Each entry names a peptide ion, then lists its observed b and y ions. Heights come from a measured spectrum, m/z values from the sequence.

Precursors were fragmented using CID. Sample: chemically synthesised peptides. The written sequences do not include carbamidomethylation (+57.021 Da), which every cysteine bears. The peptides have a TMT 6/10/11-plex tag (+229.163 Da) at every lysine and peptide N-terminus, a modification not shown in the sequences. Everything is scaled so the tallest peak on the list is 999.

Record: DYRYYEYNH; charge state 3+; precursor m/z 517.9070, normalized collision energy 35
156.077 | 50 "y1"
332.684 | 40 "b3 2+"
345.197 | 679 "b1"
433.183 | 20 "y3"
495.748 | 20 "b5 2+"
508.260 | 20 "b2"
560.269 | 130 "b6 2+"
562.226 | 20 "y4"
604.262 | 889 "y8 2+"
641.801 | 110 "b7 2+"
698.822 | 999 "b8 2+"

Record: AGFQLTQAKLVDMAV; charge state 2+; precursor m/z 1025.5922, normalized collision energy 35
505.297 | 20 "b3"
633.356 | 40 "b4"
702.424 | 140 "b9 2+"
746.440 | 40 "b5"
758.966 | 160 "b10 2+"
808.500 | 210 "b11 2+"
847.488 | 30 "b6"
866.014 | 999 "b12 2+"
931.534 | 260 "b13 2+"
967.053 | 360 "b14 2+"
975.546 | 80 "b7"
1004.601 | 30 "y7"
1046.583 | 20 "b8"
1075.638 | 20 "y8"
1203.697 | 10 "y9"
1304.745 | 30 "y10"
1417.829 | 20 "y11"
1545.887 | 10 "y12"

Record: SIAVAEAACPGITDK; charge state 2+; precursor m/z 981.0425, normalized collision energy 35
317.202 | 60 "b1"
376.276 | 320 "y1"
430.286 | 140 "b2"
491.303 | 50 "y2"
501.323 | 310 "b3"
592.350 | 150 "y3"
600.392 | 390 "b4"
671.429 | 260 "b5"
705.434 | 40 "y4"
762.456 | 90 "y5"
800.472 | 410 "b6"
859.509 | 999 "y6"
871.509 | 450 "b7"
942.546 | 490 "b8"
1019.539 | 380 "y7"
1090.576 | 350 "y8"
1102.576 | 589 "b9"
1161.614 | 340 "y9"
1256.651 | 30 "b11"
1290.656 | 220 "y10"
1361.693 | 390 "y11"
1369.735 | 110 "b12"
1460.762 | 120 "y12"
1470.782 | 40 "b13"
1531.799 | 140 "y13"
1585.809 | 240 "b14"
1644.883 | 40 "y14"

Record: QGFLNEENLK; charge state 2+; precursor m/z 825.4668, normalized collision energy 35
358.229 | 410 "b1"
376.276 | 579 "y1"
415.250 | 260 "b2"
488.269 | 30 "y6 2+"
489.360 | 310 "y2"
562.319 | 669 "b3"
603.403 | 639 "y3"
675.403 | 500 "b4"
732.445 | 569 "y4"
789.446 | 400 "b5"
861.488 | 320 "y5"
918.488 | 549 "b6"
975.531 | 689 "y6"
1047.531 | 549 "b7"
1088.615 | 529 "y7"
1161.574 | 380 "b8"
1235.683 | 200 "y8"
1274.658 | 460 "b9"
1292.705 | 999 "y9"

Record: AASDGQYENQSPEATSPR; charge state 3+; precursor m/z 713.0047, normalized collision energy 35
272.172 | 125 "y2"
301.207 | 18 "b1"
359.204 | 375 "y3"
372.244 | 54 "b2"
379.196 | 196 "y7 2+"
422.712 | 107 "y8 2+"
459.276 | 54 "b3"
460.251 | 196 "y4"
486.741 | 54 "y9 2+"
531.289 | 125 "y5"
543.762 | 107 "y10 2+"
574.303 | 89 "b4"
608.284 | 107 "y11 2+"
631.325 | 54 "b5"
660.331 | 54 "y6"
689.815 | 232 "y12 2+"
757.384 | 999 "y7"
759.383 | 464 "b6"
782.355 | 18 "y14 2+"
839.869 | 36 "y15 2+"
844.416 | 731 "y8"
922.447 | 214 "b7"
972.474 | 71 "y9"
1051.489 | 268 "b8"
1086.517 | 125 "y10"
1165.532 | 71 "b9"
1215.560 | 18 "y11"
1293.591 | 143 "b10"
1380.623 | 143 "b11"

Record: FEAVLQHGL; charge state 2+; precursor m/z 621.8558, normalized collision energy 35
326.182 | 320 "y3"
377.239 | 20 "b1"
454.241 | 30 "y4"
506.281 | 120 "b2"
527.798 | 709 "b7 2+"
556.309 | 849 "b8 2+"
567.325 | 60 "y5"
577.318 | 90 "b3"
666.393 | 10 "y6"
676.387 | 380 "b4"
737.430 | 30 "y7"
789.471 | 340 "b5"
866.473 | 10 "y8"
917.529 | 999 "b6"

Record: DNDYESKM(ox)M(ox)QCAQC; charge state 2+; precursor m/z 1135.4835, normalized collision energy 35
345.197 | 190 "b1"
459.240 | 40 "b2"
538.175 | 50 "y4"
574.267 | 699 "b3"
655.835 | 10 "b7 2+"
666.233 | 60 "y5"
737.330 | 100 "b4"
802.870 | 70 "b9 2+"
813.269 | 10 "y6"
848.854 | 10 "y11 2+"
866.373 | 370 "b5"
866.900 | 200 "b10 2+"
906.367 | 70 "y12 2+"
946.915 | 170 "b11 2+"
953.405 | 60 "b6"
960.304 | 40 "y7"
963.389 | 20 "y13 2+"
982.434 | 230 "b12 2+"
1046.463 | 999 "b13 2+"
1310.663 | 100 "b7"
1317.562 | 80 "y8"
1404.594 | 150 "y9"
1457.698 | 40 "b8"
1533.637 | 30 "y10"
1604.734 | 30 "b9"
1696.700 | 250 "y11"
1732.792 | 10 "b10"
1811.727 | 150 "y12"
1925.770 | 70 "y13"

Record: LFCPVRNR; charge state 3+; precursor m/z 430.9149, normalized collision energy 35
175.119 | 200 "y1"
272.669 | 20 "y4 2+"
289.162 | 140 "y2"
321.196 | 160 "y5 2+"
343.254 | 300 "b1"
401.211 | 160 "y6 2+"
445.263 | 40 "y3"
474.745 | 320 "y7 2+"
490.323 | 739 "b2"
501.791 | 340 "b6 2+"
544.331 | 120 "y4"
558.813 | 999 "b7 2+"
641.384 | 70 "y5"
650.353 | 480 "b3"
801.415 | 10 "y6"
846.474 | 40 "b5"

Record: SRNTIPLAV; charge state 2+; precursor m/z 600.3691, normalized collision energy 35
189.123 | 20 "y2"
344.701 | 50 "b4 2+"
399.260 | 190 "y4"
401.243 | 110 "b5 2+"
449.769 | 190 "b6 2+"
473.303 | 10 "b2"
506.311 | 629 "b7 2+"
512.344 | 20 "y5"
541.830 | 999 "b8 2+"
587.346 | 10 "b3"
688.394 | 40 "b4"
801.478 | 370 "b5"
1011.615 | 60 "b7"
1082.652 | 10 "b8"

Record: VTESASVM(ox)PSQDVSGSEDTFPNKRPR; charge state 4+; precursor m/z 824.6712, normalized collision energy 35
329.239 | 22 "b1"
428.273 | 44 "y3"
430.286 | 22 "b2"
498.817 | 22 "y6 2+"
525.953 | 67 "y11 3+"
544.960 | 22 "y12 3+"
559.329 | 67 "b3"
646.361 | 67 "b4"
680.388 | 44 "y9 2+"
688.022 | 22 "y16 3+"
717.398 | 178 "b5"
744.910 | 22 "y10 2+"
785.531 | 22 "y4"
804.430 | 400 "b6"
816.936 | 22 "y12 2+"
860.452 | 178 "y13 2+"
903.498 | 266 "b7"
909.987 | 133 "y14 2+"
967.500 | 266 "y15 2+"
1031.529 | 155 "y16 2+"
1050.534 | 422 "b8"
1075.045 | 155 "y17 2+"
1123.572 | 999 "y18 2+"
1197.089 | 111 "y19 2+"
1244.743 | 22 "y8"
1477.704 | 22 "b12"